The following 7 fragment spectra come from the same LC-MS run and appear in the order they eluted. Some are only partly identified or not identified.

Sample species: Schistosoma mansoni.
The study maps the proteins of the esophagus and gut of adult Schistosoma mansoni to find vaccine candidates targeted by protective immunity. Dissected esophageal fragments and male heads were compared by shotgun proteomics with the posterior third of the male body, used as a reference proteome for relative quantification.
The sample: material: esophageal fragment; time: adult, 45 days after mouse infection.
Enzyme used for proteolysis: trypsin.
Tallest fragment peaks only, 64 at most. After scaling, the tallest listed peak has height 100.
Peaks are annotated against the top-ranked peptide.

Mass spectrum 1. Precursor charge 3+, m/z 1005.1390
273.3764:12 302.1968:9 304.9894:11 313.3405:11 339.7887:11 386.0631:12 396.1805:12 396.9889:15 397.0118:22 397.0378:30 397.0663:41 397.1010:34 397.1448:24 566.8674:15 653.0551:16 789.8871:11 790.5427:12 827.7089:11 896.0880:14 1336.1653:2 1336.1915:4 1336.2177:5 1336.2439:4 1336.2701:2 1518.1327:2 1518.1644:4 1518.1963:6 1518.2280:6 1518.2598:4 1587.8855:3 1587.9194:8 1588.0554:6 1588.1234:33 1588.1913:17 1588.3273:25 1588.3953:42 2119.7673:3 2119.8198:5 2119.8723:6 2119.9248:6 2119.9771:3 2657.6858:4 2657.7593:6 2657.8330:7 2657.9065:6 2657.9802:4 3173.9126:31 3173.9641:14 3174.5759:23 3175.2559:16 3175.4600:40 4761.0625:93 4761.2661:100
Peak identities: no assignments
Likeliest peptide: unknown
Precursor neutral mass: 3012.395 Da

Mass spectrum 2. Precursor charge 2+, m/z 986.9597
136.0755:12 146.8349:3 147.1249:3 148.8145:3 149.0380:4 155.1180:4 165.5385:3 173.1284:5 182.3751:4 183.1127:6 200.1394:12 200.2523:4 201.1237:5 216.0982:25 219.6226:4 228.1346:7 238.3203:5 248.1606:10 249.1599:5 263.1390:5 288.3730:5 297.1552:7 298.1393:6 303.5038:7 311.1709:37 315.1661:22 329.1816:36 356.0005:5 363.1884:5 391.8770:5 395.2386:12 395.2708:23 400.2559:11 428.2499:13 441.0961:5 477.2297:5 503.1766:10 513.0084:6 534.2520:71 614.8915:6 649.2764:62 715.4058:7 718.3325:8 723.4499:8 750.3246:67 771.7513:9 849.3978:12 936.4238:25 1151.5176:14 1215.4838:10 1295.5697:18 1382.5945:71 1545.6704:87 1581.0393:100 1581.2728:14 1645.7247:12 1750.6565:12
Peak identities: no assignments
Likeliest peptide: no reliable match
Precursor neutral mass: 1971.905 Da

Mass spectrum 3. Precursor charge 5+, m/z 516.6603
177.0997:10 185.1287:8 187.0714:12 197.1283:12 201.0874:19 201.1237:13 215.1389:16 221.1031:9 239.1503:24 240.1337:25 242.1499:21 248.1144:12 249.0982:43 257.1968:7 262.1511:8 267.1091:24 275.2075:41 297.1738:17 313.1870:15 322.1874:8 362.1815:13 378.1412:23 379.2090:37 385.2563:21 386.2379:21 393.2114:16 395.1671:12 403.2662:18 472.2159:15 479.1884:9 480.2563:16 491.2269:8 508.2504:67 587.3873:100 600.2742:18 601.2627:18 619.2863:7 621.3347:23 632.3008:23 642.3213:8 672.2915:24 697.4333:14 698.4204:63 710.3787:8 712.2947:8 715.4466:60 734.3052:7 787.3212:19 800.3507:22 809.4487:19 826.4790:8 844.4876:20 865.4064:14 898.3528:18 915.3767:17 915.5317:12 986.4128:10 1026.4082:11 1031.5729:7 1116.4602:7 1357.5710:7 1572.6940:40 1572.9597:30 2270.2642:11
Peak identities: no assignments
Likeliest peptide: no reliable match
Precursor neutral mass: 2578.265 Da

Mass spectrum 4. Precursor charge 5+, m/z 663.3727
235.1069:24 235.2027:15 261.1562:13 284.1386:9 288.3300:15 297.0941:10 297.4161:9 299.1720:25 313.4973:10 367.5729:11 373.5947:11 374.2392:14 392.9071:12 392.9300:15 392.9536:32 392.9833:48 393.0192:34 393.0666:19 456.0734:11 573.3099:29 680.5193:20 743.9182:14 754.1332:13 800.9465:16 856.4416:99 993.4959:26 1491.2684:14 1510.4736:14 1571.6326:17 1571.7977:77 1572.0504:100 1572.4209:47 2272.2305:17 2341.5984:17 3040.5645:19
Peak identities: no assignments
Likeliest peptide: unassigned
Precursor neutral mass: 3311.827 Da

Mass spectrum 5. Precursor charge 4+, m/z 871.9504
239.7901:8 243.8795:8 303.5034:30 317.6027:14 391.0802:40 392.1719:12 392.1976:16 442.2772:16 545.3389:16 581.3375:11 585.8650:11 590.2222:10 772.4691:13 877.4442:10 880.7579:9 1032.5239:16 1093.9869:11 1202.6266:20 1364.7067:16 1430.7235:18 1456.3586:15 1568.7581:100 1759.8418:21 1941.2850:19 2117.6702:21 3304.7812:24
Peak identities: no assignments
Likeliest peptide: unknown
Precursor neutral mass: 3483.772 Da

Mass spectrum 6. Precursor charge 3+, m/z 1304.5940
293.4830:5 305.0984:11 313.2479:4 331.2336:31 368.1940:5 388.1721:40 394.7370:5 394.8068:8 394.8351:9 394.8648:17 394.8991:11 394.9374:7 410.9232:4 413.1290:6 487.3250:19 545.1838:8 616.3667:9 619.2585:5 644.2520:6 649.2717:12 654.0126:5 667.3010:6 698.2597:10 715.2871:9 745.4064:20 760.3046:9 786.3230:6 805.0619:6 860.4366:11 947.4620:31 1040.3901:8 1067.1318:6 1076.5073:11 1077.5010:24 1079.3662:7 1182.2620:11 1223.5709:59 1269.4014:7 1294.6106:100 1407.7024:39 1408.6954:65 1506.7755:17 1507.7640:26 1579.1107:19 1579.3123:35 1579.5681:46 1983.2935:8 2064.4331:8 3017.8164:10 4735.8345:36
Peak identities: no assignments
Likeliest peptide: no peptide assigned
Precursor neutral mass: 3910.760 Da

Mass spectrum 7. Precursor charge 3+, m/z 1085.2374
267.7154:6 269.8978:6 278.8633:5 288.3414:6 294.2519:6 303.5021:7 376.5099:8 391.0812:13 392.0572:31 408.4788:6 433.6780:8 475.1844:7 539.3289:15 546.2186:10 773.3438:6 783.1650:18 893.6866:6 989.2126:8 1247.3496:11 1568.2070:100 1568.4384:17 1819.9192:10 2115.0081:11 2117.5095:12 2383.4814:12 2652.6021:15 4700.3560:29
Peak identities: no assignments
Likeliest peptide: no reliable match
Precursor neutral mass: 3252.690 Da